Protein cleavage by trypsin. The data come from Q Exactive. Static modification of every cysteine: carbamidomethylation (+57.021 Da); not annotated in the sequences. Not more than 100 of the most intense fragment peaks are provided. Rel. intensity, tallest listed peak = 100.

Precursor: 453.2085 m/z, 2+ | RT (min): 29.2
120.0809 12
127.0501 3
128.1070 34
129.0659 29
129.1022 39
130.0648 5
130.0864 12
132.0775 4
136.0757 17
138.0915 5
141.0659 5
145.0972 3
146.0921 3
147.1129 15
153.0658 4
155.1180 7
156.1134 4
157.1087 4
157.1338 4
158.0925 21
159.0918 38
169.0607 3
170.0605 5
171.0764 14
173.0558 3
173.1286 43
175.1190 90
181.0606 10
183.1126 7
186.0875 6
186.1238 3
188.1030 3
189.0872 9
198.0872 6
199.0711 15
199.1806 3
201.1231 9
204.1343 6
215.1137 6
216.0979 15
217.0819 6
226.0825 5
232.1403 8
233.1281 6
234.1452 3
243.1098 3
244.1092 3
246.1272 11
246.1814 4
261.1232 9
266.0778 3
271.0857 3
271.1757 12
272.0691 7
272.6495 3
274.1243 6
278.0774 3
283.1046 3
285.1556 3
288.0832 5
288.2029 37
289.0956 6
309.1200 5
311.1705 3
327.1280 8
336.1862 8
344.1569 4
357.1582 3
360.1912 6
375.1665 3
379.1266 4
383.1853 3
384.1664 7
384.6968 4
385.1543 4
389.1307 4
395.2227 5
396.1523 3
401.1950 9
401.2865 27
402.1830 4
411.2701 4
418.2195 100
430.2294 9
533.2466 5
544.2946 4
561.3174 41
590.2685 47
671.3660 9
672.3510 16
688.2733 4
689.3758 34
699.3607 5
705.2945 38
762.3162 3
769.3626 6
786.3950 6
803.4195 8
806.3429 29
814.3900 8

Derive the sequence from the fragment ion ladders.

The 2+ precursor at m/z 453.2085 corresponds to a neutral mass of 904.402 Da.

y ladder, read from the C-terminal end, beginning with water plus a proton (19.018):
y1 175.1190: +156.1012 = R
y2 232.1403: +57.0213 = G
y3 418.2195: +186.0792 = W
y4 533.2466: +115.0271 = D
y5 590.2685: +57.0219 = G
y6 705.2945: +115.0260 = D
y7 806.3429: +101.0484 = T
Difference between MH+ and the last y ion: 99.07 = V

VTDGDWGR, calculated mass 904.404 Da, is the peptide that was matched.

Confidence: secure
What each peak is:
m/z 418.2195: y3
m/z 175.1190: y1
m/z 590.2685: y5
m/z 173.1286: a2
m/z 705.2945: y6
m/z 159.0918: immonium W
m/z 806.3429: y7
m/z 158.0925: y1-NH3
m/z 401.1950: y3-NH3
m/z 201.1231: b2
m/z 232.1403: y2
m/z 183.1126: b2-H2O
m/z 215.1137: y2-NH3
m/z 288.0832: internal-DGD
m/z 533.2466: y4
m/z 157.1087: y1-H2O
m/z 389.1307: internal-TDGD
m/z 688.2733: y6-NH3
Apparently also in the isolation window: TNQCILR [z=2] - b2 216.0979, y2 288.2029, b3 344.1569, y3 401.2865, y4 561.3174, y5 689.3758, y6 803.4195